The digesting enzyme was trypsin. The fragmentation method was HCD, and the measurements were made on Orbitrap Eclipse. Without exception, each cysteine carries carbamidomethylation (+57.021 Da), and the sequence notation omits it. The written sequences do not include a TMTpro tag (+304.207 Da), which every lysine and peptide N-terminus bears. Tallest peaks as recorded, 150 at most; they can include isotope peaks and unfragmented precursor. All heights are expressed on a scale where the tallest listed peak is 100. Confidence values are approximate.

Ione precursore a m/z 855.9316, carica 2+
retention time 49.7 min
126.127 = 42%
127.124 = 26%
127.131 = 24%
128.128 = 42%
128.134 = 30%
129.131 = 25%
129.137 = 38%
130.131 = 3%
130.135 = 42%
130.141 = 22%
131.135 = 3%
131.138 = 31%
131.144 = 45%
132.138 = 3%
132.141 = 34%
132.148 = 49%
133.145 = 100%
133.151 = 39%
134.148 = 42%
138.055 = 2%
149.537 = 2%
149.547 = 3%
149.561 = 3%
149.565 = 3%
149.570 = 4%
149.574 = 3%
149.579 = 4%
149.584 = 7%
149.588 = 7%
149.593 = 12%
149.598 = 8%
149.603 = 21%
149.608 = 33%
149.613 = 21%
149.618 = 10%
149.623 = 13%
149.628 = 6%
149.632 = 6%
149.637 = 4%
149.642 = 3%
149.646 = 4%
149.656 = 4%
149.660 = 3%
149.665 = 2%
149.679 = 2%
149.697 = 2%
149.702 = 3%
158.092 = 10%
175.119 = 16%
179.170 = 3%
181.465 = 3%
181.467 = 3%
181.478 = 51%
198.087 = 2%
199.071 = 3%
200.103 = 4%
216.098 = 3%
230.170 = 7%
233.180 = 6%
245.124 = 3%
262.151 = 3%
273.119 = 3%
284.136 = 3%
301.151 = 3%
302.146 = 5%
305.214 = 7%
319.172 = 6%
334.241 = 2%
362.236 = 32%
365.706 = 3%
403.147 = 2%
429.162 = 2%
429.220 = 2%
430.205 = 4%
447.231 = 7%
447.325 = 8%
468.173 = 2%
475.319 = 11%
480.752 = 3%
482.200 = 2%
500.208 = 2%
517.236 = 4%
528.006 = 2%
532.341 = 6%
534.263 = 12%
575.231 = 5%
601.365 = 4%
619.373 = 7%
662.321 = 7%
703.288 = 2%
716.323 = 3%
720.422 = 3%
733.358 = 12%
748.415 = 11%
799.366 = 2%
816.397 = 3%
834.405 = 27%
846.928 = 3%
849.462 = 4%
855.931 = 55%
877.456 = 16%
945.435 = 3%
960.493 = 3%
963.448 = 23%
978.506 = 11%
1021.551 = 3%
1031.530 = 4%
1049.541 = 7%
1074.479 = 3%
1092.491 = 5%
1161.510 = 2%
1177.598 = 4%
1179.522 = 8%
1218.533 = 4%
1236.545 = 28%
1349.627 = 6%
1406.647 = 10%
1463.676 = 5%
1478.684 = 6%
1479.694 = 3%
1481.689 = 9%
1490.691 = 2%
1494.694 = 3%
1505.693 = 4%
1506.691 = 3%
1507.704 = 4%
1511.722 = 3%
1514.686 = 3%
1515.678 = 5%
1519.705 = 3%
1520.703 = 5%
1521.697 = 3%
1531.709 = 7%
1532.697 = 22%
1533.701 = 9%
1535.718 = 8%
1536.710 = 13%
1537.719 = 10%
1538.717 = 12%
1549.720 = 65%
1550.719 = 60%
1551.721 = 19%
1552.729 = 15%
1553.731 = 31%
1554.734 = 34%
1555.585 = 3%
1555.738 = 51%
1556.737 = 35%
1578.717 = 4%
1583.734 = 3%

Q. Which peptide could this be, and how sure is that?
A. GIGSEETAQSQGSR (0.99)

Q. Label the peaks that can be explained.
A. 175.119 is y1 | 262.151 is y2 | 319.172 is y3 | 447.231 is y4 | 534.263 is y5 | 662.321 is y6 | 733.358 is y7 | 834.405 is y8 | 963.448 is y9 | 1092.491 is y10 | 1179.522 is y11 | 1236.545 is y12 | 1349.627 is y13 | 362.236 is b1 | 475.319 is b2 | 532.341 is b3 | 619.373 is b4 | 748.415 is b5 | 877.456 is b6 | 978.506 is b7 | 1049.541 is b8 | 1177.598 is b9 | 158.092 is y1-NH3 | 245.124 is y2-NH3 | 302.146 is y3-NH3 | 429.220 is y4-H2O | 430.205 is y4-NH3 | 517.236 is y5-NH3 | 816.397 is y8-H2O | 945.435 is y9-H2O | 1074.479 is y10-H2O | 1161.510 is y11-H2O | 1218.533 is y12-H2O | 601.365 is b4-H2O | 960.493 is b7-H2O | 1031.530 is b8-H2O | 1519.705 is b13-NH3 | 334.241 is a1 | 447.325 is a2 | 720.422 is a5 | 849.462 is a6 | 1021.551 is a8 | 846.928 is precursor-H2O++ | 855.931 is precursor++ | 273.119 is internal SQG | 301.151 is internal TAQ | 403.147 is internal GSEE | 305.214 is cleaved tag | 126.127 is reporter ion | 127.124 is reporter ion | 127.131 is reporter ion | 128.128 is reporter ion | 128.134 is reporter ion | 129.131 is reporter ion | 129.137 is reporter ion | 130.131 is reporter ion | 130.135 is reporter ion | 130.141 is reporter ion | 131.135 is reporter ion | 131.138 is reporter ion | 131.144 is reporter ion | 132.138 is reporter ion | 132.141 is reporter ion | 132.148 is reporter ion | 133.145 is reporter ion | 133.151 is reporter ion | 134.148 is reporter ion | 1520.703 is b13-NH3 13C | 1521.697 is b13-NH3 13C2

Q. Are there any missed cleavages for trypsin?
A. Zero missed sites.

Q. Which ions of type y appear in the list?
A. y1, y2, y3, y4, y5, y6, y7, y8, y9, y10, y11, y12 and y13.